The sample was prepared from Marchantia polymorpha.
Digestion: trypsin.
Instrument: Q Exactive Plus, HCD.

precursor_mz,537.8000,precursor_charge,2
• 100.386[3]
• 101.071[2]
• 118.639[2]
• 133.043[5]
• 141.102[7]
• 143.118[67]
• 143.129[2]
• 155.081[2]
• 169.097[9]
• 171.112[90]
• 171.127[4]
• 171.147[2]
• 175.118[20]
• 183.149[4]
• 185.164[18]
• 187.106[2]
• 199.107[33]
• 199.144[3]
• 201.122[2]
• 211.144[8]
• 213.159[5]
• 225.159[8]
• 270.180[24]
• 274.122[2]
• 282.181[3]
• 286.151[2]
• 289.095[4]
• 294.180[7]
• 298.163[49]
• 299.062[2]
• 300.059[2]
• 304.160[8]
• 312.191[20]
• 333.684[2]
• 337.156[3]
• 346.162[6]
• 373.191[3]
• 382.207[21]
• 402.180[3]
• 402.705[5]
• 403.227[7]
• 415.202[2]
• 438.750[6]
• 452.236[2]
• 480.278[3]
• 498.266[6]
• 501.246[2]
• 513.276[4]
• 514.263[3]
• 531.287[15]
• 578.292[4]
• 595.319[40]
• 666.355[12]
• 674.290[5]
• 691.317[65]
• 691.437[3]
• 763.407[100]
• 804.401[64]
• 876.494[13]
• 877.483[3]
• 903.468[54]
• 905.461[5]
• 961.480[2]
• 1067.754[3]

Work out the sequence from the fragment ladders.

The precursor ion at m/z 537.8000 carries charge 2+, so its neutral mass is 1073.585 Da.

y ions, from the C-terminus, starting at water plus a proton (19.018):
y1 175.118: +156.100 = R
y2 304.160: +129.042 = E
y4 498.266: +194.106 = perhaps P + P
y5 595.319: +97.053 = P
y6 666.355: +71.036 = A
y7 763.407: +97.052 = P
y8 876.494: +113.087 = L/I
Taking the last y ion from MH+ leaves 198.10 = possibly P + T

From the N-terminus, the b series, with one proton (1.007) as its origin:
b2 199.107: +198.100 = possibly P + T
b3 312.191: +113.084 = L/I
b5 480.278: +168.087 = possibly A + P

Result: [gap 198.100]LPAP[gap 194.106]ER, incomplete where a mass is shown. Read L as L or I.

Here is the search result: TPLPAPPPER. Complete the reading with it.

198.100: TP, 198.100 by calculation
194.106: PP, 194.106 by calculation
Peptide mass: 1073.587 Da (calculated).

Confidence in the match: almost certain, 99%
Fragment ions: 175.118: y1 | 304.160: y2 | 498.266: y4 | 595.319: y5 | 298.163: y5++ | 666.355: y6 | 333.684: y6++ | 763.407: y7 | 382.207: y7++ | 876.494: y8 | 438.750: y8++ | 199.107: b2 | 312.191: b3 | 480.278: b5 | 286.151: y2-H2O | 578.292: y5-NH3 | 294.180: b3-H2O | 171.112: a2 | 141.102: PA-CO internal | 169.097: PA internal | 183.149: PL-CO internal | 211.144: PL internal | 282.181: LPA internal